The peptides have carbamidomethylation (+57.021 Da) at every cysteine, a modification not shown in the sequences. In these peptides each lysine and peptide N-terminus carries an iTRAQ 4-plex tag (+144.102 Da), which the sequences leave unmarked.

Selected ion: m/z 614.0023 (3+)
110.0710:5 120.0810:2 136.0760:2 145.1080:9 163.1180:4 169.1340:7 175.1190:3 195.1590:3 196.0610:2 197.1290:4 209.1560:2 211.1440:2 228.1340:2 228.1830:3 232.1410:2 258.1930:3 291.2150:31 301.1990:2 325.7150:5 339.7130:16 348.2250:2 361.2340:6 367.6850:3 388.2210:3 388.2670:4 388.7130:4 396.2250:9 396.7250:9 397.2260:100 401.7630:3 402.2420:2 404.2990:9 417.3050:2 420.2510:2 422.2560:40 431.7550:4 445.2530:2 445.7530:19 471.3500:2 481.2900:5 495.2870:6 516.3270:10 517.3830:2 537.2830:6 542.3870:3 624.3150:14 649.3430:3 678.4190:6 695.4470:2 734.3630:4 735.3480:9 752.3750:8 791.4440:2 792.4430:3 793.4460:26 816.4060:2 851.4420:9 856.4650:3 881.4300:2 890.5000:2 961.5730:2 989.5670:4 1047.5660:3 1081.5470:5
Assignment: KFNDPVVQSDMK
P(correct): 99%
Theoretical neutral mass: 1838.9926 Da; Precursor error: -4.1 ppm; Share of listed intensity explained: 73%; Backbone bonds with an ion: 10 of 11; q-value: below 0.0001
Assigned peaks:
  120.08 imm. F
  145.11 intact tag
  169.13 internal PV-CO
  197.13 internal PV
  209.16 b1++
  228.13 internal VQ
  291.22 y1
  339.71 b3++
  367.69 y5-H2O++
  388.22 b4-H2O++
  388.71 b4-NH3++
  397.23 b4++
  417.31 b1
  422.26 y2
  445.75 b5++
  495.29 b6++
  537.28 y3
  624.32 y4
  678.42 b3
  734.36 y5-H2O
  735.35 y5-NH3
  752.38 y5
  793.45 b4
  851.44 y6
  890.50 b5
  961.57 a6
  989.57 b6
  1047.57 y8

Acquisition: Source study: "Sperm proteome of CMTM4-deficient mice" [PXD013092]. Sample: Mus musculus. Sample conditions: material: sperm; itraq mix: Cmtm4 knockout and wild type. The peptides result from digestion with trypsin. Mass spectrometer: Q Exactive.